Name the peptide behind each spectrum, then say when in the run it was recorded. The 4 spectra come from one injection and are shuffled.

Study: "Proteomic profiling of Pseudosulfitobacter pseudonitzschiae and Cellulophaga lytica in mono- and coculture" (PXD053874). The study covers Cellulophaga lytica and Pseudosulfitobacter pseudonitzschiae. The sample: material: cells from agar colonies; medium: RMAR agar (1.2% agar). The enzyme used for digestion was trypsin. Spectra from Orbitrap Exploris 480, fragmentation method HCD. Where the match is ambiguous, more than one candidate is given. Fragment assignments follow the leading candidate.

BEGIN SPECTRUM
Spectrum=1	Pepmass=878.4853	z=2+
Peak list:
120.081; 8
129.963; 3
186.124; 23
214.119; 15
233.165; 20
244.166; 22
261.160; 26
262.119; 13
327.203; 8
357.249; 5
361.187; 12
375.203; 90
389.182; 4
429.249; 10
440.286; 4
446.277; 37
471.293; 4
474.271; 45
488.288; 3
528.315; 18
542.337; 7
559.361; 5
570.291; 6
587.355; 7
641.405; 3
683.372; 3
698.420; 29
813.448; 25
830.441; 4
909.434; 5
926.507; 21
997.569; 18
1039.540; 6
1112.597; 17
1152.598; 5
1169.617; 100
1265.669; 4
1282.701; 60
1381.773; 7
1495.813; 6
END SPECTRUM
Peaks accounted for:
y2: 244.166
y3: 357.249
y4: 471.293
y5: 528.315
y6: 641.405
y7: 698.420
y8: 813.448
y10: 997.569
y11: 1112.597
y12: 1169.617
y13: 1282.701
y14: 1381.773
y15: 1495.813
b2: 261.160
b3: 375.203
b4: 474.271
b5: 587.355
b8: 830.441
y12-NH3: 1152.598
y13-NH3: 1265.669
b9-NH3: 926.507
a2: 233.165
a4: 446.277
a5: 559.361
int(NV-CO): 186.124
int(NV): 214.119
int(FN): 262.119
int(NVI): 327.203
int(FNV): 361.187
Imm-F: 120.081
Candidate: LFNVIGDAIDGLGNLPK, confident
tR = 49.3 min

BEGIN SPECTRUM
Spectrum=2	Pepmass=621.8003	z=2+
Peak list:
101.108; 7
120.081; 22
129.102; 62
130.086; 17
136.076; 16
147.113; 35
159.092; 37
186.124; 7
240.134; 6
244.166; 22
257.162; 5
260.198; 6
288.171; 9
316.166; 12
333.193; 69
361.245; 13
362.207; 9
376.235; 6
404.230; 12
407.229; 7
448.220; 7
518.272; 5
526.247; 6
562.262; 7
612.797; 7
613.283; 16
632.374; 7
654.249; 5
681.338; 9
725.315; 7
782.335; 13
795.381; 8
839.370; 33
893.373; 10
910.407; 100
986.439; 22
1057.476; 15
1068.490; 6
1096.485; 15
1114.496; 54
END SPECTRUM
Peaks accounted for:
y1: 147.113
y2: 333.193
y3: 448.220
y4: 562.262
y7: 839.370
y8: 986.439
y9: 1057.476
y10: 1114.496
b2: 186.124
b3: 257.162
b4: 404.230
b6: 518.272
b7: 681.338
b8: 795.381
b9: 910.407
b10: 1096.485
y1-H2O: 129.102
y1-NH3: 130.086
y2-NH3: 316.166
b3-NH3: 240.134
b9-NH3: 893.373
a1: 101.108
a4: 376.235
a10: 1068.490
precursor-H2O^2: 612.797
precursor-NH3^2: 613.283
Imm-F: 120.081
Imm-Y: 136.076
Imm-W: 159.092
Candidate: KGAFGGYNDWK, confident
tR = 22.6 min

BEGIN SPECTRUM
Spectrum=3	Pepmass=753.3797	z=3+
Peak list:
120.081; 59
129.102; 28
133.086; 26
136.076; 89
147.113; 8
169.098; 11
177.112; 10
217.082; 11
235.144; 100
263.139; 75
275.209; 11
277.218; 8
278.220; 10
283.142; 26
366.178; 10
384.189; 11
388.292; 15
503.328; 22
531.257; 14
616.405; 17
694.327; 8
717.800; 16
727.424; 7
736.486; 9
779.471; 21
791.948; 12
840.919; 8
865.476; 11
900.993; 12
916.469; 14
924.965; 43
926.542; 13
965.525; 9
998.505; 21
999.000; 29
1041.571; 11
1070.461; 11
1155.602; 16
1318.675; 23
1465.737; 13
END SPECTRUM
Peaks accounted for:
y1: 147.113
y2: 275.209
y3: 388.292
y4: 503.328
y5: 616.405
y6: 779.471
y7: 926.542
y8: 1041.571
y9: 1155.602
y10: 1318.675
y11: 1465.737
y13^2: 840.919
y15^2: 924.965
y16^2: 998.505
b2: 263.139
y1-H2O: 129.102
a2: 235.144
int(PA): 169.098
int(PAN): 283.142
int(PANT): 384.189
int(PANTF): 531.257
int(PANTFY): 694.327
Imm-F: 120.081
Imm-Y: 136.076
y16^2+i: 999.000
Candidate: VYFPANTFYNDFYIDLKK, confident
tR = 44.0 min

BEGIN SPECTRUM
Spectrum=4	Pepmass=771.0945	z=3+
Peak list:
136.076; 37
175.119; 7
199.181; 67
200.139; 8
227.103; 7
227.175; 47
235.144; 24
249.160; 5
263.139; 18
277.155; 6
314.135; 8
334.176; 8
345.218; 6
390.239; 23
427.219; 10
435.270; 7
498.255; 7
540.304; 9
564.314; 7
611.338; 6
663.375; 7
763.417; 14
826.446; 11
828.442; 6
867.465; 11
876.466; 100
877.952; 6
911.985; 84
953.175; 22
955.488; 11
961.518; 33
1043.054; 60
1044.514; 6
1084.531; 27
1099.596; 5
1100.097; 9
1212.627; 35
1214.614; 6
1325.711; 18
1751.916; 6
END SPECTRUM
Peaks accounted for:
y1: 175.119
y3: 435.270
y4: 564.314
y6: 826.446
y7: 955.488
y8: 1084.531
y9: 1212.627
y10: 1325.711
y12^2: 763.417
y14: 1751.916
y14^2: 876.466
y15^2: 911.985
y16^2: 961.518
y17^2: 1043.054
y18^2: 1099.596
b2: 227.175
b3: 390.239
y14-H2O^2: 867.465
a2: 199.181
int(PE): 227.103
int(YV-CO): 235.144
int(LY-CO): 249.160
int(YV): 263.139
int(LY): 277.155
int(PES): 314.135
int(YVA): 334.176
int(PESL): 427.219
int(PESLI): 540.304
Imm-Y: 136.076
y18^2+i: 1100.097
Candidate: LLYVAPESLIKEEYVEFLR, confident
tR = 47.8 min